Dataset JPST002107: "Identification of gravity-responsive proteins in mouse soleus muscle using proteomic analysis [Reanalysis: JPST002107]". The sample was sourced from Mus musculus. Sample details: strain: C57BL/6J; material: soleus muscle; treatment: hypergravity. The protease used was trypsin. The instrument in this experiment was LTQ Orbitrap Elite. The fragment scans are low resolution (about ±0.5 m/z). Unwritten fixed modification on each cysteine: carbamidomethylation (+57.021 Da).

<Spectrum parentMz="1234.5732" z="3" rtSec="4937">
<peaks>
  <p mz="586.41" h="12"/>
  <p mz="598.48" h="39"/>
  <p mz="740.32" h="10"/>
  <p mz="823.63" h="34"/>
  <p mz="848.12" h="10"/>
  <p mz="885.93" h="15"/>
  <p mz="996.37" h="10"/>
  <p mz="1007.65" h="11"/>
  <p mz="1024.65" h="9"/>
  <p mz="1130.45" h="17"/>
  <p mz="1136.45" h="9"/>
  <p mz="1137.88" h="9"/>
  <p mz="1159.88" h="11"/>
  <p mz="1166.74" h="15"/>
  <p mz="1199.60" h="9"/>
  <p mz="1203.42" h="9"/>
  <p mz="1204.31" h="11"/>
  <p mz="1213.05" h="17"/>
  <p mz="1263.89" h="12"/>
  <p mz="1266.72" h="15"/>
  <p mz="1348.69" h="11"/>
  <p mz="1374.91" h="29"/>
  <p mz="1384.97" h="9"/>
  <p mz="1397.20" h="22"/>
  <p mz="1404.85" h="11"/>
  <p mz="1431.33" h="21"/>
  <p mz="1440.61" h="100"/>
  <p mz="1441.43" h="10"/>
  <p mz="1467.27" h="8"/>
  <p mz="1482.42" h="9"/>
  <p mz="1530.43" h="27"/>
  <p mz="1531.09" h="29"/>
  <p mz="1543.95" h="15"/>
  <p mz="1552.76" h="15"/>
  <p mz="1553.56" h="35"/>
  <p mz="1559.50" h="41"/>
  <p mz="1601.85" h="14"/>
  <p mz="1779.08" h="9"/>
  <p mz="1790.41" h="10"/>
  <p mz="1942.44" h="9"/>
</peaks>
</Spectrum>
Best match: TGDSGPAGPPGPP[Oxidation]GPP[Oxidation]GP[Oxidation]P[Oxidation]GPPSGGYDFSFLPQPPQEK
Assignment confidence: unlikely
Other contenders: TGDSGPAGPP[Oxidation]GPP[Oxidation]GPPGP[Oxidation]P[Oxidation]GPPSGGYDFSFLPQPPQEK (unlikely); TGDSGPAGPPGP[Oxidation]P[Oxidation]GPP[Oxidation]GPP[Oxidation]GPPSGGYDFSFLPQPPQEK (unlikely)
Positional isomers that this scan does not fully resolve.
Precursor neutral mass: 3700.698 Da
Assignments under the best match: b31(2+) (1440.61), y5 (598.48), y7 (823.63), b30-H2O(2+) (1374.91), y30(2+) (1530.43), b31-H2O(2+) (1431.33), b33(2+) (1552.76), b28(2+) (1266.72), b33-H2O(2+) (1543.95), b7 (586.41), y27(2+) (1404.85), b9 (740.32), y18(2+) (996.37), y21(2+) (1137.88), y19(2+) (1024.65)